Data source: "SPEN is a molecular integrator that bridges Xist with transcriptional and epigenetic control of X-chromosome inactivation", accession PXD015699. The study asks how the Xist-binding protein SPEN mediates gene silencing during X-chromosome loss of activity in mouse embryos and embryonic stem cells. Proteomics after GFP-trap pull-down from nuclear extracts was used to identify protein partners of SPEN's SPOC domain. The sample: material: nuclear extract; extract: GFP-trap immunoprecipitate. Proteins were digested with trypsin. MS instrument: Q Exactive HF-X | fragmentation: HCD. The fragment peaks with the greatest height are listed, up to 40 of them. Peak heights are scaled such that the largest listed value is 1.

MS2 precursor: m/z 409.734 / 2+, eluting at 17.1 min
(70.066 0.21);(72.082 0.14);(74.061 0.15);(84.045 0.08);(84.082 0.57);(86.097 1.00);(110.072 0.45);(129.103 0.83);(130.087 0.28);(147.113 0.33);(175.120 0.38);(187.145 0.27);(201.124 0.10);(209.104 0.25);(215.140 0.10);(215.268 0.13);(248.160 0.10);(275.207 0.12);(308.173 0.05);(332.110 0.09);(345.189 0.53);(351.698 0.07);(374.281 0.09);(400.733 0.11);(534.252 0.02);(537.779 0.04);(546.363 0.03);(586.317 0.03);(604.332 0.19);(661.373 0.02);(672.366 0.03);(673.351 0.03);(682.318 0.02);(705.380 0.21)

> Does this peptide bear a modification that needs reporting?
No, nothing to report.

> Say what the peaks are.
147.113  y1 +K
275.207  y2 +K
374.281  y3 +V
604.332  y5 +DD
705.380  y6 +T
215.140  b2 +LT
129.103  y1-H2O
130.087  y1-NH3
586.317  y5-H2O
187.145  a2
400.733  p-H2O^2
332.110  internal TDD
72.082  imm V
74.061  imm T
84.082  imm K-NH3
86.097  imm L/I

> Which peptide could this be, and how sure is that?
  LTDDVKK (99%)

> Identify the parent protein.
Splicing factor 3B subunit 2 (Sf3b2, Q3UJB0), residues 378 to 384.

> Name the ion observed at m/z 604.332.
mz=604.332; ion=y5; description=the last 5 residues (DDVKK), charge 1+

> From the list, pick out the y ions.
y1, y2, y3, y5 and y6.